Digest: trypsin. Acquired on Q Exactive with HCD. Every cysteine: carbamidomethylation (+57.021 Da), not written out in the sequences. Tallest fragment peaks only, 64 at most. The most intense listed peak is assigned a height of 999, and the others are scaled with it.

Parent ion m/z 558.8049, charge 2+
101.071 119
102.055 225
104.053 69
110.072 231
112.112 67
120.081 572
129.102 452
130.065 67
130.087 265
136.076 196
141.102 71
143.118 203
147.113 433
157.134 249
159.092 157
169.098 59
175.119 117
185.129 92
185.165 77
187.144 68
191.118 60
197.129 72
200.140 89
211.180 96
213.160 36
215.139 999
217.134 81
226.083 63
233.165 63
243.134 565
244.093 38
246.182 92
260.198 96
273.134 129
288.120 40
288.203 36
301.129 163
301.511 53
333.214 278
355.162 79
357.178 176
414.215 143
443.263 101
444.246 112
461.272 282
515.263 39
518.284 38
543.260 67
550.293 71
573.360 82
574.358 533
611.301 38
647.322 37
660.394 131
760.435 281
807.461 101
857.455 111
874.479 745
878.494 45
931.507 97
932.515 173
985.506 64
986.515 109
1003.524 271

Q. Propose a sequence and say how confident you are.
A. LENWLQSVK, 0.99

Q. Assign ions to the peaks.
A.
- y1, 147.11
- y2, 246.18
- y3, 333.21
- y4, 461.27
- y5, 574.36
- y6, 760.44
- y7, 874.48
- y8, 1003.52
- b2, 243.13
- b3, 357.18
- b4, 543.26
- y1-H2O, 129.10
- y1-NH3, 130.09
- y4-H2O, 443.26
- y4-NH3, 444.25
- y7-NH3, 857.46
- y8-H2O, 985.51
- a2, 215.14
- a4, 515.26
- p-NH3++, 550.29
- internal EN-H2O, 226.08
- internal EN, 244.09
- internal NW-CO, 273.13
- internal NW, 301.13
- internal NWL, 414.22
- imm Q, 101.07
- imm E, 102.06
- imm W, 159.09

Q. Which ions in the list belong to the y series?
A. y1, y2, y3, y4, y5, y6, y7 and y8.

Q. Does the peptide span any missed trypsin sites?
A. None.

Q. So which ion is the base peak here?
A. m/z 215.139 = a2; the first 2 residues (LE), charge 1+, minus CO.